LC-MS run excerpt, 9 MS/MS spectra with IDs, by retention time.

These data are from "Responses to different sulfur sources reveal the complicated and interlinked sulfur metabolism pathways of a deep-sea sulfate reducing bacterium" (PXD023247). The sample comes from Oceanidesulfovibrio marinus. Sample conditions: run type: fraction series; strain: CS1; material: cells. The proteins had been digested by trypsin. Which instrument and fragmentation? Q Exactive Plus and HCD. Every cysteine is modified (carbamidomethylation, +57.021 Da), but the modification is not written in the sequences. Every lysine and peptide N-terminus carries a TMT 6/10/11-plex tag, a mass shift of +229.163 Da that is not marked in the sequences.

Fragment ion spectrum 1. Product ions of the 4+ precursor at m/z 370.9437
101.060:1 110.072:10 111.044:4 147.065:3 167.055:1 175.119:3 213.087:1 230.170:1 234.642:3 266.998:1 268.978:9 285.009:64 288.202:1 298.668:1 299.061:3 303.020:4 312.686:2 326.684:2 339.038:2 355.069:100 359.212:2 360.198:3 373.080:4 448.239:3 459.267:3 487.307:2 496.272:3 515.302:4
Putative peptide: EHLANM[Oxidation]DHLR
Estimated confidence: 90%
Modified residues: oxidation on M6
Explained intensity: 9%
Organism: Oceanidesulfovibrio marinus
Peak assignments:
101.060 1 ?
110.072 10 immonium H
111.044 4 ?
147.065 3 ?
167.055 1 ?
175.119 3 y1
213.087 1 ?
230.170 1 whole tag
234.642 3 ?
266.998 1 ?
268.978 9 ?
285.009 64 ?
288.202 1 y2
298.668 1 ?
299.061 3 ?
303.020 4 ?
312.686 2 ?
326.684 2 ?
339.038 2 ?
355.069 100 ?
359.212 2 b1
360.198 3 ?
373.080 4 ?
448.239 3 ?
459.267 3 ?
487.307 2 ?
496.272 3 b2
515.302 4 ?

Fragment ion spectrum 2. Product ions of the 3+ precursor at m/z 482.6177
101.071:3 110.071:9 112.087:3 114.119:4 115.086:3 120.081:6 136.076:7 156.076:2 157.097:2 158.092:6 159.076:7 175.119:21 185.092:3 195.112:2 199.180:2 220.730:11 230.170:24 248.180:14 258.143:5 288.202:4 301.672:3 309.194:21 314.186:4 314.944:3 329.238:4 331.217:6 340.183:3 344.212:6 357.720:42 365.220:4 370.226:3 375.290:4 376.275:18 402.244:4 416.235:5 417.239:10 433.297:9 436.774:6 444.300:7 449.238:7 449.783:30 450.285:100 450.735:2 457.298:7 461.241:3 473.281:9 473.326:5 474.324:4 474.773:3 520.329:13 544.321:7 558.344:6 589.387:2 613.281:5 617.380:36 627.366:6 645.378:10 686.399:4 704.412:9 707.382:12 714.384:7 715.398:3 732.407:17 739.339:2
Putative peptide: TLNSSPPSGK
Estimated confidence: 99%
Modified residues: only the fixed ones
Explained intensity: 37%
Organism: Oceanidesulfovibrio marinus
Peak assignments:
101.071 3 ?
110.071 9 ?
112.087 3 ?
114.119 4 ?
115.086 3 ?
120.081 6 ?
136.076 7 ?
156.076 2 ?
157.097 2 ?
158.092 6 ?
159.076 7 ?
175.119 21 ?
185.092 3 ?
195.112 2 ?
199.180 2 ?
220.730 11 ?
230.170 24 whole tag
248.180 14 ?
258.143 5 ?
288.202 4 ?
301.672 3 ?
309.194 21 y4++
314.186 4 ?
314.944 3 ?
329.238 4 ?
331.217 6 b1
340.183 3 ?
344.212 6 ?
357.720 42 y5++
365.220 4 ?
370.226 3 ?
375.290 4 ?
376.275 18 y1
402.244 4 ?
416.235 5 ?
417.239 10 ?
433.297 9 y2
436.774 6 ?
444.300 7 b2
449.238 7 ?
449.783 30 ?
450.285 100 ?
450.735 2 ?
457.298 7 ?
461.241 3 ?
473.281 9 ?
473.326 5 ?
474.324 4 ?
474.773 3 ?
520.329 13 y3
544.321 7 ?
558.344 6 b3
589.387 2 ?
613.281 5 ?
617.380 36 y4
627.366 6 b4-H2O
645.378 10 b4
686.399 4 ?
704.412 9 a5
707.382 12 ?
714.384 7 ?
715.398 3 ?
732.407 17 b5
739.339 2 ?

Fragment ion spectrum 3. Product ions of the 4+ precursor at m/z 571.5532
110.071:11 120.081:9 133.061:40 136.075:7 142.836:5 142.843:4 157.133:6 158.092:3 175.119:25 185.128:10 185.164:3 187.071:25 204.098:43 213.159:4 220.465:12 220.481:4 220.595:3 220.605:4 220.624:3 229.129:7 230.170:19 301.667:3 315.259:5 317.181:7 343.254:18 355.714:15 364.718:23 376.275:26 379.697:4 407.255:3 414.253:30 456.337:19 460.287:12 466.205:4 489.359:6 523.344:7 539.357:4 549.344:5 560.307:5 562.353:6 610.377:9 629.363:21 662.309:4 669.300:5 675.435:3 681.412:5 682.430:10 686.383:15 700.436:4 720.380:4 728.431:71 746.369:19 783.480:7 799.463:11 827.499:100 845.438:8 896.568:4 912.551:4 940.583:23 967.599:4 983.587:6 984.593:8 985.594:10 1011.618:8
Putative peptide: ACVGEVPGM[Oxidation]GGLGTAASFK
Estimated confidence: 90%
Modified residues: oxidation on M9
Explained intensity: 13%
Organism: Oceanidesulfovibrio marinus
Peak assignments:
110.071 11 ?
120.081 9 immonium F
133.061 40 ?
136.075 7 ?
142.836 5 ?
142.843 4 ?
157.133 6 ?
158.092 3 ?
175.119 25 ?
185.128 10 ?
185.164 3 ?
187.071 25 ?
204.098 43 ?
213.159 4 ?
220.465 12 ?
220.481 4 ?
220.595 3 ?
220.605 4 ?
220.624 3 ?
229.129 7 ?
230.170 19 whole tag
301.667 3 ?
315.259 5 ?
317.181 7 ?
343.254 18 ?
355.714 15 ?
364.718 23 ?
376.275 26 y1
379.697 4 ?
407.255 3 ?
414.253 30 ?
456.337 19 ?
460.287 12 ?
466.205 4 ?
489.359 6 ?
523.344 7 y2
539.357 4 ?
549.344 5 ?
560.307 5 b3
562.353 6 ?
610.377 9 y3
629.363 21 ?
662.309 4 ?
669.300 5 ?
675.435 3 ?
681.412 5 y4
682.430 10 ?
686.383 15 ?
700.436 4 ?
720.380 4 ?
728.431 71 ?
746.369 19 b5
783.480 7 ?
799.463 11 ?
827.499 100 ?
845.438 8 b6
896.568 4 ?
912.551 4 ?
940.583 23 ?
967.599 4 ?
983.587 6 ?
984.593 8 ?
985.594 10 ?
1011.618 8 ?

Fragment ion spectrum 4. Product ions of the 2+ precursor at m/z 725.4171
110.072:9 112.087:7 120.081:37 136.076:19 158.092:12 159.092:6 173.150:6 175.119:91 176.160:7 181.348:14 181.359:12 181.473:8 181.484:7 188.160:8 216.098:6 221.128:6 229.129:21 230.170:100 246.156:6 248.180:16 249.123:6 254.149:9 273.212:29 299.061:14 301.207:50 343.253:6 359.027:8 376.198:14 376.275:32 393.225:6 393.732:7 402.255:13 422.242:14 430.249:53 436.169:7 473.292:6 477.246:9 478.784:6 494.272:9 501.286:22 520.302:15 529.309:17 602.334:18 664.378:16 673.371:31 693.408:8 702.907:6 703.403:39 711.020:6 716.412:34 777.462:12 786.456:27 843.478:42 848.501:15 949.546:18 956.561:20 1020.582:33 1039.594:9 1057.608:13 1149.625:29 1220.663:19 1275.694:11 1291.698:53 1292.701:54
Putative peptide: AEATALGITFAR
Estimated confidence: 99%
Modified residues: only the fixed ones
Explained intensity: 65%
Organism: Oceanidesulfovibrio marinus
Peak assignments:
110.072 9 ?
112.087 7 immonium R-NH3
120.081 37 immonium F
136.076 19 ?
158.092 12 y1-NH3
159.092 6 ?
173.150 6 ?
175.119 91 y1
176.160 7 ?
181.348 14 ?
181.359 12 ?
181.473 8 ?
181.484 7 ?
188.160 8 ?
216.098 6 ?
221.128 6 internal TF-CO
229.129 21 y2-NH3
230.170 100 whole tag
246.156 6 y2
248.180 16 ?
249.123 6 internal TF
254.149 9 ?
273.212 29 a1
299.061 14 ?
301.207 50 b1
343.253 6 ?
359.027 8 ?
376.198 14 y3-NH3
376.275 32 ?
393.225 6 y3
393.732 7 ?
402.255 13 a2
422.242 14 ?
430.249 53 b2
436.169 7 ?
473.292 6 a3
477.246 9 y4-NH3
478.784 6 ?
494.272 9 y4
501.286 22 b3
520.302 15 ?
529.309 17 ?
602.334 18 b4
664.378 16 y6
673.371 31 b5
693.408 8 ?
702.907 6 ?
703.403 39 ?
711.020 6 ?
716.412 34 prec-H2O++
777.462 12 y7
786.456 27 b6
843.478 42 b7
848.501 15 y8
949.546 18 y9
956.561 20 b8
1020.582 33 y10
1039.594 9 b9-H2O
1057.608 13 b9
1149.625 29 y11
1220.663 19 ?
1275.694 11 ?
1291.698 53 ?
1292.701 54 ?

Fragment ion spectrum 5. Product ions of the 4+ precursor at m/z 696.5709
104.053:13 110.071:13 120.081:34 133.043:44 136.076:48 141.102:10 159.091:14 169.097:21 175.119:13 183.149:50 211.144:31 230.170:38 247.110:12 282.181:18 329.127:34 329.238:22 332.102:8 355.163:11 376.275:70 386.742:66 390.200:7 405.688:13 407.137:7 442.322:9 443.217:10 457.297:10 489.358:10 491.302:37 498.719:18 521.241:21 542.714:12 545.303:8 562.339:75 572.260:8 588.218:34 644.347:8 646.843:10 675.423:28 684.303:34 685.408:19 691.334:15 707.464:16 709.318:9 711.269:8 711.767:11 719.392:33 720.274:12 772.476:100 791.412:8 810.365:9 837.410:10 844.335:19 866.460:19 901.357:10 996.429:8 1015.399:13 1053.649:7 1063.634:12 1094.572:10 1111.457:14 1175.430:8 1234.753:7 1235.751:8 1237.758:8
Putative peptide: CMYCGNCYTMCPALPLADK
Estimated confidence: 99%
Modified residues: only the fixed ones
Explained intensity: 61%
Organism: Oceanidesulfovibrio marinus
Peak assignments:
104.053 13 immonium M
110.071 13 ?
120.081 34 ?
133.043 44 immonium C(cam)
136.076 48 immonium Y
141.102 10 internal PA-CO
159.091 14 ?
169.097 21 internal PA
175.119 13 ?
183.149 50 internal LP-CO
211.144 31 internal LP
230.170 38 whole tag
247.110 12 ?
282.181 18 internal PAL
329.127 34 internal CPA
329.238 22 ?
332.102 8 internal CGN
355.163 11 ?
376.275 70 y1
386.742 66 y5++
390.200 7 b1
405.688 13 ?
407.137 7 ?
442.322 9 ?
443.217 10 ?
457.297 10 ?
489.358 10 ?
491.302 37 y2
498.719 18 ?
521.241 21 b2
542.714 12 ?
545.303 8 ?
562.339 75 y3
572.260 8 ?
588.218 34 ?
644.347 8 ?
646.843 10 ?
675.423 28 y4
684.303 34 b3
685.408 19 ?
691.334 15 ?
707.464 16 ?
709.318 9 ?
711.269 8 ?
711.767 11 ?
719.392 33 ?
720.274 12 ?
772.476 100 y5
791.412 8 ?
810.365 9 ?
837.410 10 ?
844.335 19 b4
866.460 19 ?
901.357 10 b5
996.429 8 ?
1015.399 13 b6
1053.649 7 y8
1063.634 12 ?
1094.572 10 ?
1111.457 14 ?
1175.430 8 b7
1234.753 7 ?
1235.751 8 ?
1237.758 8 ?
Likely co-fragmented peptide: NIFDFLDGETHEHMR/3 at m/z 697.34, with y1 175.119, y3 443.217, b2 457.297, y4 572.260, y5 709.318, b4 719.392, y6 810.365, b5 866.460, y8 996.429, b7 1094.572, y9 1111.457

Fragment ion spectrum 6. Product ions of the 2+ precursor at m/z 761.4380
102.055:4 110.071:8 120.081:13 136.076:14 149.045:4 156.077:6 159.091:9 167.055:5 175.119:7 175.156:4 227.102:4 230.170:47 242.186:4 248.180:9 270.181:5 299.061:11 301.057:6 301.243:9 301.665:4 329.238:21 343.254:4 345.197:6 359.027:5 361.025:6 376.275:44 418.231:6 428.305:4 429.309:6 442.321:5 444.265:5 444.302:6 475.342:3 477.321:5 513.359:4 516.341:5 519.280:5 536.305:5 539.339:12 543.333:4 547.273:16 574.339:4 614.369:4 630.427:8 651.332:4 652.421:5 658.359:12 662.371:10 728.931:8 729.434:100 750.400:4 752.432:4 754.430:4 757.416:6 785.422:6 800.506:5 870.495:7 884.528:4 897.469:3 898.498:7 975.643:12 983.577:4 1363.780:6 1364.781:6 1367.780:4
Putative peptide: DVVDLIM[Oxidation]DK
Estimated confidence: 90%
Modified residues: oxidation on M7
Explained intensity: 40%
Organism: Oceanidesulfovibrio marinus
Peak assignments:
102.055 4 ?
110.071 8 ?
120.081 13 ?
136.076 14 ?
149.045 4 ?
156.077 6 ?
159.091 9 ?
167.055 5 ?
175.119 7 ?
175.156 4 ?
227.102 4 ?
230.170 47 whole tag
242.186 4 ?
248.180 9 ?
270.181 5 ?
299.061 11 ?
301.057 6 ?
301.243 9 ?
301.665 4 ?
329.238 21 ?
343.254 4 ?
345.197 6 b1
359.027 5 ?
361.025 6 ?
376.275 44 y1
418.231 6 ?
428.305 4 ?
429.309 6 ?
442.321 5 ?
444.265 5 b2
444.302 6 ?
475.342 3 ?
477.321 5 ?
513.359 4 ?
516.341 5 ?
519.280 5 ?
536.305 5 ?
539.339 12 ?
543.333 4 b3
547.273 16 ?
574.339 4 y3-CH4SO
614.369 4 ?
630.427 8 ?
651.332 4 ?
652.421 5 ?
658.359 12 b4
662.371 10 ?
728.931 8 ?
729.434 100 prec-CH4SO++
750.400 4 ?
752.432 4 prec-H2O++
754.430 4 ?
757.416 6 ?
785.422 6 ?
800.506 5 y5-CH4SO
870.495 7 ?
884.528 4 b6
897.469 3 ?
898.498 7 ?
975.643 12 ?
983.577 4 ?
1363.780 6 ?
1364.781 6 ?
1367.780 4 ?
Likely co-fragmented peptide: GMEPLLIYK/2 at m/z 761.46, with b2 418.231, y2 539.339, b3 547.273, y3 652.421, b6 870.495, y6 975.643, b7 983.577

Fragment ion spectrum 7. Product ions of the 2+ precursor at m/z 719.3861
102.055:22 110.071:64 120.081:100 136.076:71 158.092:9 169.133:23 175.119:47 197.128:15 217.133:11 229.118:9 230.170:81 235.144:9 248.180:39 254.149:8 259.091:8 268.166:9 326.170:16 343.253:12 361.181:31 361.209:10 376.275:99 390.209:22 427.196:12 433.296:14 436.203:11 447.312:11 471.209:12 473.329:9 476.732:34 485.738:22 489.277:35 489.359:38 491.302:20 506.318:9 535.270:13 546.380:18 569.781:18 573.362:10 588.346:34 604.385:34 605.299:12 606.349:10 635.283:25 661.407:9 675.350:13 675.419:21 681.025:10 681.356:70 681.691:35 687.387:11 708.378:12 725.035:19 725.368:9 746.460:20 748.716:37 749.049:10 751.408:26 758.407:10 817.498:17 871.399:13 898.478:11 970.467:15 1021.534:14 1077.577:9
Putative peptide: MLVLFEDGER
Estimated confidence: 90%
Modified residues: only the fixed ones
Explained intensity: 21%
Organism: Oceanidesulfovibrio marinus
Peak assignments:
102.055 22 immonium E
110.071 64 ?
120.081 100 immonium F
136.076 71 ?
158.092 9 y1-NH3
169.133 23 ?
175.119 47 y1
197.128 15 ?
217.133 11 ?
229.118 9 ?
230.170 81 whole tag
235.144 9 ?
248.180 39 ?
254.149 8 ?
259.091 8 ?
268.166 9 ?
326.170 16 ?
343.253 12 ?
361.181 31 y3
361.209 10 b1
376.275 99 ?
390.209 22 ?
427.196 12 ?
433.296 14 ?
436.203 11 ?
447.312 11 ?
471.209 12 ?
473.329 9 ?
476.732 34 ?
485.738 22 ?
489.277 35 ?
489.359 38 ?
491.302 20 ?
506.318 9 ?
535.270 13 ?
546.380 18 ?
569.781 18 ?
573.362 10 b3
588.346 34 ?
604.385 34 ?
605.299 12 ?
606.349 10 ?
635.283 25 ?
661.407 9 ?
675.350 13 ?
675.419 21 ?
681.025 10 ?
681.356 70 ?
681.691 35 ?
687.387 11 ?
708.378 12 ?
725.035 19 ?
725.368 9 ?
746.460 20 ?
748.716 37 ?
749.049 10 ?
751.408 26 ?
758.407 10 ?
817.498 17 ?
871.399 13 ?
898.478 11 ?
970.467 15 ?
1021.534 14 ?
1077.577 9 b7

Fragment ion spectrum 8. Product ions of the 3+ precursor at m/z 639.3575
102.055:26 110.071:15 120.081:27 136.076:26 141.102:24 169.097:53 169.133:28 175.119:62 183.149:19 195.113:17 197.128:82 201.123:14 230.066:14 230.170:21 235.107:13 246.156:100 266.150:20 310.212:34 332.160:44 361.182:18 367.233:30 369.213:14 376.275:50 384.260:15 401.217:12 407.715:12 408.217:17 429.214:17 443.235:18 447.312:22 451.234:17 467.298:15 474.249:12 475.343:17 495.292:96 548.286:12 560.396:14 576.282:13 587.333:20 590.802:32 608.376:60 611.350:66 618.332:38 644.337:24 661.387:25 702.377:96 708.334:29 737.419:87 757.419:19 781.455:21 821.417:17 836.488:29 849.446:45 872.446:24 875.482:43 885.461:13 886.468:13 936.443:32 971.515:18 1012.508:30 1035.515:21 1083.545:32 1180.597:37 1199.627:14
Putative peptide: GFLNVDIM[Oxidation]GLPPELR
Estimated confidence: 90%
Modified residues: oxidation on M8
Explained intensity: 15%
Organism: Oceanidesulfovibrio marinus
Peak assignments:
102.055 26 immonium E
110.071 15 ?
120.081 27 immonium F
136.076 26 ?
141.102 24 ?
169.097 53 ?
169.133 28 ?
175.119 62 y1
183.149 19 ?
195.113 17 ?
197.128 82 ?
201.123 14 ?
230.066 14 ?
230.170 21 whole tag
235.107 13 ?
246.156 100 ?
266.150 20 ?
310.212 34 ?
332.160 44 ?
361.182 18 ?
367.233 30 ?
369.213 14 ?
376.275 50 ?
384.260 15 ?
401.217 12 ?
407.715 12 ?
408.217 17 ?
429.214 17 ?
443.235 18 ?
447.312 22 ?
451.234 17 ?
467.298 15 ?
474.249 12 ?
475.343 17 ?
495.292 96 ?
548.286 12 ?
560.396 14 ?
576.282 13 ?
587.333 20 ?
590.802 32 ?
608.376 60 ?
611.350 66 y5
618.332 38 ?
644.337 24 ?
661.387 25 b4
702.377 96 ?
708.334 29 ?
737.419 87 ?
757.419 19 ?
781.455 21 y7
821.417 17 ?
836.488 29 ?
849.446 45 ?
872.446 24 ?
875.482 43 b6
885.461 13 ?
886.468 13 ?
936.443 32 ?
971.515 18 ?
1012.508 30 ?
1035.515 21 ?
1083.545 32 ?
1180.597 37 ?
1199.627 14 ?

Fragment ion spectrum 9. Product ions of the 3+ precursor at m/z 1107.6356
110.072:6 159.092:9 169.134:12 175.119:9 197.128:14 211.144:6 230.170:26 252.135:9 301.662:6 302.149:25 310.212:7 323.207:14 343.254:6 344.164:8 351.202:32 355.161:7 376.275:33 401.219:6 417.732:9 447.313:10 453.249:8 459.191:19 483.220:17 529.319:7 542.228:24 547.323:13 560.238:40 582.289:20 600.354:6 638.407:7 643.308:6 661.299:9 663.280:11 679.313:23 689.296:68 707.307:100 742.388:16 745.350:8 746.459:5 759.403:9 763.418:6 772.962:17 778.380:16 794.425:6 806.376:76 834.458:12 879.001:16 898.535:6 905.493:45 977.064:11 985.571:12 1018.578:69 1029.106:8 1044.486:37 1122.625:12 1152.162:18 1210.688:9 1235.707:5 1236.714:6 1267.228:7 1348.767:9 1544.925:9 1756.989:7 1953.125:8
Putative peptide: IADAYAALPPGVPVPDPLVLHSASPEILIR
Estimated confidence: 99%
Modified residues: only the fixed ones
Explained intensity: 35%
Organism: Oceanidesulfovibrio marinus
Peak assignments:
110.072 6 immonium H
159.092 9 ?
169.134 12 ?
175.119 9 y1
197.128 14 ?
211.144 6 ?
230.170 26 whole tag
252.135 9 internal PPG
301.662 6 ?
302.149 25 ?
310.212 7 internal PLV
323.207 14 ?
343.254 6 b1
344.164 8 ?
351.202 32 internal PPGV
355.161 7 ?
376.275 33 ?
401.219 6 ?
417.732 9 ?
447.313 10 ?
453.249 8 ?
459.191 19 ?
483.220 17 ?
529.319 7 b3
542.228 24 ?
547.323 13 internal PPGVPV
560.238 40 ?
582.289 20 ?
600.354 6 b4
638.407 7 ?
643.308 6 ?
661.299 9 ?
663.280 11 ?
679.313 23 ?
689.296 68 ?
707.307 100 ?
742.388 16 ?
745.350 8 ?
746.459 5 ?
759.403 9 ?
763.418 6 b5
772.962 17 y14++
778.380 16 ?
794.425 6 ?
806.376 76 ?
834.458 12 b6
879.001 16 y16++
898.535 6 y8
905.493 45 b7
977.064 11 y18++
985.571 12 y9
1018.578 69 b8
1029.106 8 ?
1044.486 37 ?
1122.625 12 y10
1152.162 18 y22++
1210.688 9 ?
1235.707 5 y11
1236.714 6 y11 13C
1267.228 7 ?
1348.767 9 ?
1544.925 9 y14
1756.989 7 y16
1953.125 8 y18